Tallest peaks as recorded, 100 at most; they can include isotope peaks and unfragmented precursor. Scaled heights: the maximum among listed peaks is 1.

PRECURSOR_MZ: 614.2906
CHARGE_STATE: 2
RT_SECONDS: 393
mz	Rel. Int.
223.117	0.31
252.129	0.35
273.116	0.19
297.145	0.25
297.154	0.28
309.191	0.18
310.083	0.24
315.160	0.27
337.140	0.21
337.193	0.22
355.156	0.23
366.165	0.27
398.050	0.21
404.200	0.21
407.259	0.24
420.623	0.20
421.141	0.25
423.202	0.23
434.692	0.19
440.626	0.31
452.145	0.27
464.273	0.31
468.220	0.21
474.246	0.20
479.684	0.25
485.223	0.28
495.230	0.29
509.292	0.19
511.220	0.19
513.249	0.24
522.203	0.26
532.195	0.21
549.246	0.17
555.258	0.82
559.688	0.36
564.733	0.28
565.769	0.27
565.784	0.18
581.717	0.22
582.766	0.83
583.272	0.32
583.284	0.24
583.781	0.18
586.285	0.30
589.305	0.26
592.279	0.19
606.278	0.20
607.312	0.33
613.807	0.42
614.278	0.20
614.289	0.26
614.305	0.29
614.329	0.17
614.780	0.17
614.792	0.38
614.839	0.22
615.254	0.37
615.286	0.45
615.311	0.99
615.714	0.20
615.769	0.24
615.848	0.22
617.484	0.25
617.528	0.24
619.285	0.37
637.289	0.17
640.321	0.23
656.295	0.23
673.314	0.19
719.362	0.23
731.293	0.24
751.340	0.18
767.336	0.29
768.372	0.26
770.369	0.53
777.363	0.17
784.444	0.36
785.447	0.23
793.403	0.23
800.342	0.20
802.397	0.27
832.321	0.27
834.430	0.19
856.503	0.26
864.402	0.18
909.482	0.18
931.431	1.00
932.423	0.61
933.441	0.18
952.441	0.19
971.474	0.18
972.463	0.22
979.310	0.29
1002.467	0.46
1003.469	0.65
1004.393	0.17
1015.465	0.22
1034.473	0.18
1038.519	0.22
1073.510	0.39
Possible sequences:
- GPAAYNVDQHR | almost certain, 99%
Theoretical neutral mass: 1226.5792 Da
Matched intensity: 16%
Backbone bonds with an ion: 5 of 10
Measured neutral mass: 1226.567 Da
Residues whose order the peaks leave open: G1-P2, N6-V7, D8-R11
Peak assignments: 555.258 is y4 | 768.372 is y6 | 931.431 is y7 | 1002.467 is y8 | 1073.510 is y9 | 297.154 is b4 | 673.314 is b7 | 423.202 is y3-17 | 637.289 is y5-17 | 751.340 is y6-17 | 656.295 is b7-17 | 614.289 is p^2+

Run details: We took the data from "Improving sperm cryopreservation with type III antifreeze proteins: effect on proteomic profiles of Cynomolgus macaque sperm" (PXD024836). Cleavage enzyme: trypsin. Source instrument: timsTOF Pro.